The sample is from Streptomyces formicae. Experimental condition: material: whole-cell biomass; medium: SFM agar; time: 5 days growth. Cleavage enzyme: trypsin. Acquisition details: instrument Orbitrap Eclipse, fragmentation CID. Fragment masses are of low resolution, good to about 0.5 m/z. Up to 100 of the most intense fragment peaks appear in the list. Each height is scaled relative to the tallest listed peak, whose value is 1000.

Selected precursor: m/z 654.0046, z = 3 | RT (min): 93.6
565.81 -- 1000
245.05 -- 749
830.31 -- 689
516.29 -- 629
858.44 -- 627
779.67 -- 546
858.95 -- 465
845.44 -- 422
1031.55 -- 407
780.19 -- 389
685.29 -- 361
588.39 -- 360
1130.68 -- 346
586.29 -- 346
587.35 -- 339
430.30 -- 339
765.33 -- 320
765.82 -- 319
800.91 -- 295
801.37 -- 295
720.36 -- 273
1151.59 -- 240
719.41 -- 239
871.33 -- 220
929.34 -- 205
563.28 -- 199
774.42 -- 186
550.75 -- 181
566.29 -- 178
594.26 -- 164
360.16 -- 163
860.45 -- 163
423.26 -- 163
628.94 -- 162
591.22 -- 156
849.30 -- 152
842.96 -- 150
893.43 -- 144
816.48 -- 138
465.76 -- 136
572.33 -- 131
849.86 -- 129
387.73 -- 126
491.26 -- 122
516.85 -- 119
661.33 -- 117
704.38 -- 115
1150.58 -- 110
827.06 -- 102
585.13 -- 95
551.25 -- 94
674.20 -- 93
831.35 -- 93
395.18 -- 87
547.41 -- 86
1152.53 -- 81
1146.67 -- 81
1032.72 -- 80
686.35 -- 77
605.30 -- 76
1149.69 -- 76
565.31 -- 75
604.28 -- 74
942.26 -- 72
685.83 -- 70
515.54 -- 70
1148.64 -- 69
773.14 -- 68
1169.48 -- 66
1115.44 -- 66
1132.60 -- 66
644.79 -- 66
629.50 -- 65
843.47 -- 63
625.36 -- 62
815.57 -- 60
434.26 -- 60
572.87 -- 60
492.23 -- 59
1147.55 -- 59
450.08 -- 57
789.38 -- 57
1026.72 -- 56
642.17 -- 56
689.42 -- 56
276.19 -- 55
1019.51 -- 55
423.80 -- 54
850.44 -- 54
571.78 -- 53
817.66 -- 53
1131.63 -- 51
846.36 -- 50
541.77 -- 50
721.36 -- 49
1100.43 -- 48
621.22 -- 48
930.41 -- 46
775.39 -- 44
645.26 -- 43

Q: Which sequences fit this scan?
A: (tmtpro)-EIGGIAWVGDNLADPE
Est. probability: 99%

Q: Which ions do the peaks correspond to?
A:
245.05 y2 +PE
360.16 y3 +D
830.31 y8
929.34 y9 +V
1115.44 y10 +W
434.26 b1 +(tmtpro)-E
547.41 b2 +I
604.28 b3 +G
661.33 b4 +G
774.42 b5 +I
845.44 b6 +A
1031.55 b7 +W
1130.68 b8 +V
565.81 b8^2
594.26 b9^2 +G
765.33 b12^2 +DNL
800.91 b13^2 +A
858.44 b14^2 +D
586.29 b3-H2O
775.39 b5 isotope
831.35 y8 isotope
846.36 b6 isotope
930.41 y9 isotope
1032.72 b7 isotope
1131.63 b8 isotope